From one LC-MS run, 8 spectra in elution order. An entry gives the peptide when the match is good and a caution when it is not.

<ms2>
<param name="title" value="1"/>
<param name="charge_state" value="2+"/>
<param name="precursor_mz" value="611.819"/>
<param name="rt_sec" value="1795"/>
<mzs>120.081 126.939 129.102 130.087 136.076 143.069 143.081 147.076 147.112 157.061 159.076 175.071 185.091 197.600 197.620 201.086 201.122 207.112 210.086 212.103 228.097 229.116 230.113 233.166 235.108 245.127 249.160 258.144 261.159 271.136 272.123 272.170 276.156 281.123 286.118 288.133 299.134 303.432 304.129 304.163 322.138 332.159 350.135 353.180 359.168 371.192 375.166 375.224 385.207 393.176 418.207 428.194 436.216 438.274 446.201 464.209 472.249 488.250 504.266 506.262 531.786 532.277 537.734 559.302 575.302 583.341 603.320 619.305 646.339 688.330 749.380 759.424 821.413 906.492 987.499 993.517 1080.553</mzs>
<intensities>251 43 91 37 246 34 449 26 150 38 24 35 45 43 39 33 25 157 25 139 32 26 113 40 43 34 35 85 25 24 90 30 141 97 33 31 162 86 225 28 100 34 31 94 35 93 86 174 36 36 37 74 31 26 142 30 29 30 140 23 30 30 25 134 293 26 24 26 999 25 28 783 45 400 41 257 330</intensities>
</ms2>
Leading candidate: AASSFIAAEVEK, 0.99
Modified residues: none
Chemical formula: C54H87N13O19
Intensity explained: 77%
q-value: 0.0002
Identified fragments:
120.08  F immonium
129.10  y1-H2O
130.09  y1-NH3
143.08  b2
147.08  SS-CO internal
147.11  y1
157.06  SS-H2O internal
159.08  AS internal
175.07  SS internal
201.09  AE internal
201.12  EV-CO internal
207.11  SF-CO internal
212.10  b3-H2O
229.12  EV internal
230.11  b3
233.17  FI-CO internal
235.11  SF internal
258.14  y2-H2O
261.16  FI internal
272.12  AAE internal
276.16  y2
299.13  b4-H2O
304.13  SSF-H2O internal
322.14  SSF internal
371.19  AAEV internal
375.22  y3
385.21  IAAE internal
393.18  ASSF internal
436.22  a5
446.20  b5-H2O
464.21  b5
504.27  y4
575.30  y5
646.34  y6
759.42  y7
906.49  y8
993.52  y9
1080.55  y10

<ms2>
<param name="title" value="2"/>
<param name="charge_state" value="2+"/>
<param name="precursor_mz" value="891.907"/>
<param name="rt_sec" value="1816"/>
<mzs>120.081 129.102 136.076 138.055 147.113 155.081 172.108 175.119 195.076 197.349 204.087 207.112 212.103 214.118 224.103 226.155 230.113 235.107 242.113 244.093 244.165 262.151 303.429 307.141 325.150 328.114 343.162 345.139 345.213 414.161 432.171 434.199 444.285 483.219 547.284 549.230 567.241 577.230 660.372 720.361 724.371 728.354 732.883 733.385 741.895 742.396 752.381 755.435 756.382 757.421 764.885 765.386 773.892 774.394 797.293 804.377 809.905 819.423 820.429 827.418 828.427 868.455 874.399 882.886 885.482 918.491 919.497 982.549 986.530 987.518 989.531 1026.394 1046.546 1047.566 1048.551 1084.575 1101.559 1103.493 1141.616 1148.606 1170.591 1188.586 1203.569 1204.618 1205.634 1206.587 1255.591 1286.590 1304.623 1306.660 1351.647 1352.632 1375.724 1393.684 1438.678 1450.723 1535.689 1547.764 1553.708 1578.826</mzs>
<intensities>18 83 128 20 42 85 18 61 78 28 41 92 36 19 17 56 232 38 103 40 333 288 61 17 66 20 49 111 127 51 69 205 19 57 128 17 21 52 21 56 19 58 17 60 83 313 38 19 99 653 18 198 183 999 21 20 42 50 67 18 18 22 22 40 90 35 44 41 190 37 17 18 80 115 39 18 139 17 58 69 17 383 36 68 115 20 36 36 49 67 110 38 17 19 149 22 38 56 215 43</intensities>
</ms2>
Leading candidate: TQDSYSDTQPLLGDSR, 0.99
Modified residues: none
Chemical formula: C73H115N21O31
Intensity explained: 40%
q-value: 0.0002
Identified fragments:
136.08  Y immonium
175.12  y1
212.10  b2-H2O
230.11  b2
244.09  QD internal
262.15  y2
328.11  b3-NH3
345.14  b3
414.16  b4-H2O
432.17  b4
434.20  y4
547.28  y5
577.23  b5-H2O
660.37  y6
757.42  y7
797.29  b7
868.46  y8-NH3
885.48  y8
986.53  y9
1026.39  b9
1101.56  y10
1188.59  y11
1351.65  y12
1438.68  y13
1535.69  y14-H2O
1553.71  y14
Probable second peptide in the scan: YAPGSTGTGAVVM[Oxidation]EVTPK (2+, m/z 890.94): y1 147.11, b2 235.11, y2 244.17, y3 345.21, y4 444.29, y6 720.36, y7 819.42, y8 918.49, y9 989.53, y12 1204.62

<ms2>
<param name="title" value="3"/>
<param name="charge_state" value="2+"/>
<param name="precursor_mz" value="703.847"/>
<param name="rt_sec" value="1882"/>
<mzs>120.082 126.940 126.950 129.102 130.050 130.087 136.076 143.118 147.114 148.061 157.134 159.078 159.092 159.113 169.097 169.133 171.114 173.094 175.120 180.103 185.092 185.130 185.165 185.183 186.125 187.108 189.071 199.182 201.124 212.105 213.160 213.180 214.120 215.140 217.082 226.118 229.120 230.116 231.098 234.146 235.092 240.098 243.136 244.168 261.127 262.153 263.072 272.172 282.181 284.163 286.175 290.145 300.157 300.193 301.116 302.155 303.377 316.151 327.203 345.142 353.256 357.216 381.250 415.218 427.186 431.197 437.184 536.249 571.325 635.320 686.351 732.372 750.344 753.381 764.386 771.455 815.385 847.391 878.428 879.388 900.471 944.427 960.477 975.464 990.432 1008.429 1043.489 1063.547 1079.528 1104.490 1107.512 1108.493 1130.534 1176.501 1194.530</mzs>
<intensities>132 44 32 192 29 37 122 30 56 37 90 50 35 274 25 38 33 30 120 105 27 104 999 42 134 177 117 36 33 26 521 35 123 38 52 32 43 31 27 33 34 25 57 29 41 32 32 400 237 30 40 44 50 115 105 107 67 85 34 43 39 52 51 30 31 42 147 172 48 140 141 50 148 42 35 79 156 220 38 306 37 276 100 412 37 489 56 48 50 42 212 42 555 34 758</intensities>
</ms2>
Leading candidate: LVSVEEDVVM[Oxidation]RD, 0.99
Modified residues: oxidation on M10
Chemical formula: C58H99N15O23S
Intensity explained: 55%
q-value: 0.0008
Identified fragments:
159.11  VS-CO internal
169.10  VS-H2O internal
185.17  a2
187.11  VS internal
201.12  VE-CO internal
213.16  b2
229.12  VE internal
282.18  b3-H2O
286.18  VSV internal
290.15  y2
300.19  b3
316.15  SVE internal
381.25  b4-H2O
415.22  VSVE internal
431.20  y7-H2O²⁺
437.18  y3
536.25  y4
635.32  y5
686.35  y6-CH4SO
750.34  y6
815.39  y7-CH4SO
879.39  y7
944.43  y8-CH4SO
1008.43  y8
1130.53  y10-CH4SO
1194.53  y10

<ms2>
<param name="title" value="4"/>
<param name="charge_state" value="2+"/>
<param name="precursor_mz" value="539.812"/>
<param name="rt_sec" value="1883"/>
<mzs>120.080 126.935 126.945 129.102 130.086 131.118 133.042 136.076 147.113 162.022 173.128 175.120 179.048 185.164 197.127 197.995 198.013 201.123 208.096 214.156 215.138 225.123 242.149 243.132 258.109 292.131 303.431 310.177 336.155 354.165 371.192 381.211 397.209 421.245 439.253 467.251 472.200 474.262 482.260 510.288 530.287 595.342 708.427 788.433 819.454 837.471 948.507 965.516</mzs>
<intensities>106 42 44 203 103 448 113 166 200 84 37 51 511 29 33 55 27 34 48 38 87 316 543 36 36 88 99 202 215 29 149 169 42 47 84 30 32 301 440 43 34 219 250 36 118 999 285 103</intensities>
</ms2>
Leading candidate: LQELITAYK, 0.99
Modified residues: none
Chemical formula: C50H83N11O15
Intensity explained: 71%
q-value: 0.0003
Identified fragments:
129.10  y1-H2O
130.09  y1-NH3
136.08  Y immonium
147.11  y1
197.13  IT-H2O internal
214.16  a2
215.14  IT internal
225.12  b2-NH3
242.15  b2
243.13  EL internal
258.11  QE internal
310.18  y2
336.16  TAY internal
354.17  b3-NH3
371.19  b3
381.21  y3
467.25  b4-NH3
474.26  y8-H2O²⁺
482.26  y4
595.34  y5
708.43  y6
819.45  y7-H2O
837.47  y7
948.51  y8-NH3
965.52  y8

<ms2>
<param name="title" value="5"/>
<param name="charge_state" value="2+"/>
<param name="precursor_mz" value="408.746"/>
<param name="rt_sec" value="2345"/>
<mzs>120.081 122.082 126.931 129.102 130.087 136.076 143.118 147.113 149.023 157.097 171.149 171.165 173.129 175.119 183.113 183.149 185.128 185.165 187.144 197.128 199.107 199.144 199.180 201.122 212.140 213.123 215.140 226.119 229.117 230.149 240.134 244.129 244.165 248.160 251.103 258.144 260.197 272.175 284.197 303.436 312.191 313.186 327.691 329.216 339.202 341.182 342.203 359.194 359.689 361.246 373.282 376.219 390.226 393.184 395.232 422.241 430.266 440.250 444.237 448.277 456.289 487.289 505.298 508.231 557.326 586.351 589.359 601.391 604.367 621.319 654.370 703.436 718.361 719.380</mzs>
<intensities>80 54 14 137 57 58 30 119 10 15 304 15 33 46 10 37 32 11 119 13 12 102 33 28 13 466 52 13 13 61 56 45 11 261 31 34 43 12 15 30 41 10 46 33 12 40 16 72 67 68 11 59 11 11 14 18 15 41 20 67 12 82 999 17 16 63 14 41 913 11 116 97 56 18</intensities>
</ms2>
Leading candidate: [Acetyl]-AVVGSLTK, 0.99
Modified residues: acetylation on the N-terminus
Chemical formula: C36H65N9O12
Intensity explained: 78%
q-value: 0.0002
Identified fragments:
129.10  y1-H2O
130.09  y1-NH3
147.11  y1
157.10  VG internal
171.15  VV-CO internal
173.13  SL-CO internal
183.11  SL-H2O internal
185.13  a2
187.14  LT-CO internal
197.13  LT-H2O internal
199.14  VV internal
201.12  SL internal
213.12  b2
215.14  LT internal
226.12  VGS-H2O internal
230.15  y2-H2O
240.13  GSL-H2O internal
244.13  VGS internal
248.16  y2
258.14  GSL internal
284.20  a3
312.19  b3
359.19  GSLT internal
361.25  y3
430.27  y4-H2O
448.28  y4
487.29  y5-H2O
505.30  y5
586.35  y6-H2O
604.37  y6
703.44  y7

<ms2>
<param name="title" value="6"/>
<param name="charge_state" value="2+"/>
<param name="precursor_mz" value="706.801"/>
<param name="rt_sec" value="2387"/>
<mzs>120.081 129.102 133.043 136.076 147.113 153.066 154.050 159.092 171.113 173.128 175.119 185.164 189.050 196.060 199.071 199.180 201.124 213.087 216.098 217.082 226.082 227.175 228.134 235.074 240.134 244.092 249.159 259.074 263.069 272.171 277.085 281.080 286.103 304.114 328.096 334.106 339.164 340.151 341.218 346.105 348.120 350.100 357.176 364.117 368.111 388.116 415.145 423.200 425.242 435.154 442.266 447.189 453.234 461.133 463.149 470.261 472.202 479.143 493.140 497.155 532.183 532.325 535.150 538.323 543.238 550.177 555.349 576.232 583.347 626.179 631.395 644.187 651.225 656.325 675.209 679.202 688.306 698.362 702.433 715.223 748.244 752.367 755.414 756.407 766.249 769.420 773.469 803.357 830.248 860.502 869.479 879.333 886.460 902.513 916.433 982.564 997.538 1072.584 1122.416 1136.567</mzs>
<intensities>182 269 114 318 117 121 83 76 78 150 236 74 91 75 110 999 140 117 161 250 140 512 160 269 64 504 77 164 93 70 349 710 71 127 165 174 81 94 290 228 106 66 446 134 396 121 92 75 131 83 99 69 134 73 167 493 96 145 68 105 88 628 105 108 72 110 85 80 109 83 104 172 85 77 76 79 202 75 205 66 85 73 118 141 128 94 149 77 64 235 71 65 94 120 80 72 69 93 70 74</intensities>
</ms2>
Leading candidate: LLNEIDAM[Oxidation]ESM[Oxidation]D, 0.99
Modified residues: oxidation on M8 and oxidation on M11
Chemical formula: C56H93N13O25S2
Intensity explained: 44%
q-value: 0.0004
Identified fragments:
199.18  a2
217.08  y2-CH4SO
227.18  b2
263.07  y2-H2O
281.08  y2
304.11  y3-CH4SO
334.11  DAM[Oxidation] internal
339.16  LNE-H2O internal
341.22  b3
346.11  M[Oxidation]ES-H2O internal
348.12  AM[Oxidation]E internal
350.10  y3-H2O
357.18  LNE internal
364.12  M[Oxidation]ES internal
368.11  y3
435.15  AM[Oxidation]ES internal
442.27  a4
447.19  IDAM[Oxidation] internal
453.23  b4-NH3
463.15  DAM[Oxidation]E internal
470.26  b4
472.20  NEID internal
479.14  y4-H2O
497.16  y4
555.35  a5
583.35  b5
626.18  y5-H2O
644.19  y5
651.23  y6-CH4SO
698.36  b6
715.22  y6
769.42  b7
830.25  y7
879.33  y8-CH4SO
916.43  b8
Probable second peptide in the scan: EM[Oxidation]EM[Oxidation]SAAVPFLR (2+, m/z 706.83): y1 175.12, b2 277.09, y4 532.33, y5 631.40, y6 702.43, y7 773.47, y8 860.50

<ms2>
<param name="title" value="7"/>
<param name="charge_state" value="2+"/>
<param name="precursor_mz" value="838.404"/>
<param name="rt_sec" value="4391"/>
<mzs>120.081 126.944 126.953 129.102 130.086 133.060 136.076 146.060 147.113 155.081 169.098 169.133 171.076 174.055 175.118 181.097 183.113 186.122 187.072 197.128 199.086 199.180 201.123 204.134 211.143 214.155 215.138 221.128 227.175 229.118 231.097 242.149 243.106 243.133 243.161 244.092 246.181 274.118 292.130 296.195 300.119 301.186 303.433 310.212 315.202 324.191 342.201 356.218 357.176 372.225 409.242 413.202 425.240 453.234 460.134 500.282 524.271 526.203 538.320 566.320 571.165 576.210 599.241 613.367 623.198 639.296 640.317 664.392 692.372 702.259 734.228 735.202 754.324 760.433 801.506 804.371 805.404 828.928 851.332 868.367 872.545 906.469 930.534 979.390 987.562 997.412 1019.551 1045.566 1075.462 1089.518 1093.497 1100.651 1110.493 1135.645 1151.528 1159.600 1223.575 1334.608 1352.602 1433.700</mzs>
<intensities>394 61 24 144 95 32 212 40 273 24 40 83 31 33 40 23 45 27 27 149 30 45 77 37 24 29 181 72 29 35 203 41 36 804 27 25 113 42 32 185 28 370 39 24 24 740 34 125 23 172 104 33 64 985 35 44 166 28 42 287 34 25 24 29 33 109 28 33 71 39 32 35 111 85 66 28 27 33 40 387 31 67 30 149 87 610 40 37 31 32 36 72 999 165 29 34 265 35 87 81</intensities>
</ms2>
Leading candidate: [Gln->pyro-Glu]-QVIEILENDDDYVK, 0.99
Modified residues: cyclisation to pyroglutamate on the N-terminus
Chemical formula: C74H114N16O28
Intensity explained: 65%
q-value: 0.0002
Identified fragments:
129.10  y1-H2O
130.09  y1-NH3
136.08  Y immonium
147.11  y1
183.11  a2
199.18  IL-CO internal
215.14  IE-CO internal
227.18  IL internal
243.13  IE internal
244.09  EN internal
246.18  y2
296.20  a3
324.19  b3
342.20  VIE internal
356.22  IEI internal
357.18  LEN internal
409.24  y3
425.24  a4
453.23  b4
460.13  NDDD internal
524.27  y4
538.32  a5
566.32  b5
639.30  y5
754.32  y6
851.33  y7-NH3
868.37  y7
979.39  y8-H2O
997.41  y8
1110.49  y9
1223.58  y10
1334.61  y11-H2O

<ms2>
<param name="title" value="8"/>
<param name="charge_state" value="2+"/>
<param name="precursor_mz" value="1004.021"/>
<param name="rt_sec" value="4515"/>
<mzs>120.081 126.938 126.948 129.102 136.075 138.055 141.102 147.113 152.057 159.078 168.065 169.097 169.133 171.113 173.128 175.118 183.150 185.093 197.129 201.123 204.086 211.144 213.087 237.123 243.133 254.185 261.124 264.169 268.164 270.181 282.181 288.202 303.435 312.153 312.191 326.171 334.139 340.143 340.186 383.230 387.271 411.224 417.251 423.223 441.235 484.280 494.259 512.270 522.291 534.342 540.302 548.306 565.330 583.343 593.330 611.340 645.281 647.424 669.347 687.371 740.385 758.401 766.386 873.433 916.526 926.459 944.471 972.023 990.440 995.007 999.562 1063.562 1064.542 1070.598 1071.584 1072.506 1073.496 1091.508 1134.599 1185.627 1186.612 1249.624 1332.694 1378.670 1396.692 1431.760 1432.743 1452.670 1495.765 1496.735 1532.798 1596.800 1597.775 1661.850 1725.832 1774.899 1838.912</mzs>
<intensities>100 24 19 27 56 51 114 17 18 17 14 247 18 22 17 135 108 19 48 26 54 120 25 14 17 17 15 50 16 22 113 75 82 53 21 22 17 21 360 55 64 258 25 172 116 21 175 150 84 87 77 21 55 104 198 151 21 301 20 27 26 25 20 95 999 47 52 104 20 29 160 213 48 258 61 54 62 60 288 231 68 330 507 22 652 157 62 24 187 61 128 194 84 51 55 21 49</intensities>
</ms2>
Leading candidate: APLETVFDAM[Oxidation]PGDIFVLR, 0.80; or APIETVFDAM[Oxidation]PGDLFVLR, 0.15
Identified fragments, assuming the first:
120.08  F immonium
141.10  a2
169.10  b2
173.13  TV-CO internal
175.12  y1
183.15  PL-CO internal
201.12  TV internal
211.14  PL internal
243.13  LE internal
254.19  a3
264.17  b3-H2O
282.18  b3
288.20  y2
334.14  FDA internal
340.19  PLE internal
383.23  a4
387.27  y3
411.22  b4
441.24  PLET internal
484.28  a5
494.26  b5-H2O
512.27  b5
534.34  y4
540.30  PLETV internal
583.34  a6
593.33  b6-H2O
611.34  b6
647.42  y5
687.37  PLETVF internal
758.40  b7
873.43  b8
916.53  y8
926.46  b9-H2O
944.47  b9
972.02  parent-CH4SO²⁺
995.01  parent-H2O²⁺
999.56  y9-CH4SO
1063.56  y9
1070.60  y10-CH4SO
1073.50  b10-H2O
1091.51  b10
1134.60  y10
1185.63  y11-CH4SO
1249.62  y11
1332.69  y12-CH4SO
1378.67  y12-H2O
1396.69  y12
1431.76  y13-CH4SO
1495.77  y13
1596.80  y14
1661.85  y15-CH4SO
1725.83  y15

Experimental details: The peptides result from digestion with trypsin. The method of fragmentation was HCD.